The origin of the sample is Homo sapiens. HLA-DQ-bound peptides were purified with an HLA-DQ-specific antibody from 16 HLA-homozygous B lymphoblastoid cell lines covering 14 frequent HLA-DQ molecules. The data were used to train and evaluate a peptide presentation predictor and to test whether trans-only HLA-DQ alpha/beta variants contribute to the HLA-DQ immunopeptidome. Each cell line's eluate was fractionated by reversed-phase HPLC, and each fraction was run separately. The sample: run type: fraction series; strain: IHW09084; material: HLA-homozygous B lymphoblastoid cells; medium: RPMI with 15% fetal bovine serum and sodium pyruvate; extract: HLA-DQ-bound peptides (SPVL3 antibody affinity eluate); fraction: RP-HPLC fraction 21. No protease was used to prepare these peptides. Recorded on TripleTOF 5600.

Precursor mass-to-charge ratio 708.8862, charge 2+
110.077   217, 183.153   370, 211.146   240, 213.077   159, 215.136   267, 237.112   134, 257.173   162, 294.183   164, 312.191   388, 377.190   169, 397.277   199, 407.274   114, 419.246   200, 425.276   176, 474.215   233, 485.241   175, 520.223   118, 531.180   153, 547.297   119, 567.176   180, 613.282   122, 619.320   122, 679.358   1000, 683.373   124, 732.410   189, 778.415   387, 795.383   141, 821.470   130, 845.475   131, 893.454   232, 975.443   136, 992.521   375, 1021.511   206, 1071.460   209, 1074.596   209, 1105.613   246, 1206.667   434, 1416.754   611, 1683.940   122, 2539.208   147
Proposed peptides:
  PITIVDVPAHLQN - fairly high, 90%
Mods: none
Precursor mass error: -13.7 ppm
Intensity explained: 47%
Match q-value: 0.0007
Protein's organism: Homo sapiens
Peaks accounted for:
110.077   217 <?>, 183.153   370 <a2>, 211.146   240 <b2>, 213.077   159 <?>, 215.136   267 <?>, 237.112   134 <?>, 257.173   162 <?>, 294.183   164 <b3-H2O>, 312.191   388 <b3>, 377.190   169 <?>, 397.277   199 <?>, 407.274   114 <b4-H2O>, 419.246   200 <internal PAHL>, 425.276   176 <b4>, 474.215   233 <?>, 485.241   175 <?>, 520.223   118 <?>, 531.180   153 <?>, 547.297   119 <?>, 567.176   180 <?>, 613.282   122 <?>, 619.320   122 <?>, 679.358   1000 <y6>, 683.373   124 <?>, 732.410   189 <?>, 778.415   387 <y7>, 795.383   141 <?>, 821.470   130 <?>, 845.475   131 <?>, 893.454   232 <y8>, 975.443   136 <?>, 992.521   375 <y9>, 1021.511   206 <?>, 1071.460   209 <?>, 1074.596   209 <?>, 1105.613   246 <y10>, 1206.667   434 <y11>, 1416.754   611 <?>, 1683.940   122 <?>, 2539.208   147 <?>